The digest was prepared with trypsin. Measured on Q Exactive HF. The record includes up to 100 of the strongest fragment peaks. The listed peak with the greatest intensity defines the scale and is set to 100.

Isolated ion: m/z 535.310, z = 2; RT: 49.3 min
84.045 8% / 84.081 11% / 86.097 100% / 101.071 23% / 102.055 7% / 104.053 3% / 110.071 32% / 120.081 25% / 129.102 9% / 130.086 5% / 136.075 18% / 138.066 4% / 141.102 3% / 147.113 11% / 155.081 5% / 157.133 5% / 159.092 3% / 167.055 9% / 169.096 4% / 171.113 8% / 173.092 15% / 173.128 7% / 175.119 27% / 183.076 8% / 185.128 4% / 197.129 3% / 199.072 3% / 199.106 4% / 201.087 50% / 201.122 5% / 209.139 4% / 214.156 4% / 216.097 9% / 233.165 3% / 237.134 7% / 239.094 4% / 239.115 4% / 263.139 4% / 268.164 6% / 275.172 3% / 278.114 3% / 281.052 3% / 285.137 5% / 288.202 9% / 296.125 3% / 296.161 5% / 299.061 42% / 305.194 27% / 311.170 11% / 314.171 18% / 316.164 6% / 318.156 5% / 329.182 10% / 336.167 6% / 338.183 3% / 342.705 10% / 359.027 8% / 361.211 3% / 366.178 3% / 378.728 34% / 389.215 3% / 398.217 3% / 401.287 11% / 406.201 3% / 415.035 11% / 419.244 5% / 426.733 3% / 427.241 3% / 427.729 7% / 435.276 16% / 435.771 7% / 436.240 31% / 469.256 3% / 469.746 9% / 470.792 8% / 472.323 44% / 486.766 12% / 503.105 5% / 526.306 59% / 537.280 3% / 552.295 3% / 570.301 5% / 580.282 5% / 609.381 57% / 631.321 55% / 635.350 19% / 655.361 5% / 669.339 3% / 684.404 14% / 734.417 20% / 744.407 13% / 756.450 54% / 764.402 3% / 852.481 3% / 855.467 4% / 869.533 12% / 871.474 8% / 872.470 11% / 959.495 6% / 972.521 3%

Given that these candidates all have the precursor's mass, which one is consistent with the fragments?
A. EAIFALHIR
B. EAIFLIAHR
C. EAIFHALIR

Select C (EAIFHALIR).

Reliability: 0.99
Matched peaks:
ion	m/z
y1+	175.119
y2+	288.202
y3+	401.287
y4+	472.323
y5+	609.381
y5++	305.194
y6+	756.450
y6++	378.728
y7+	869.533
y8++	470.792
b2+	201.087
b3+	314.171
b6+	669.339
b2-H2O+	183.076
b3-H2O+	296.161
b5-H2O+	580.282
b7-H2O+	764.402
a1+	102.055
a2+	173.092
p-H2O++	526.306
internal AI-CO	157.133
internal AI	185.128
internal IFH	398.217
internal AIFH	469.256
E-H2O immonium	84.045
L/I immonium	86.097
H immonium	110.071
F immonium	120.081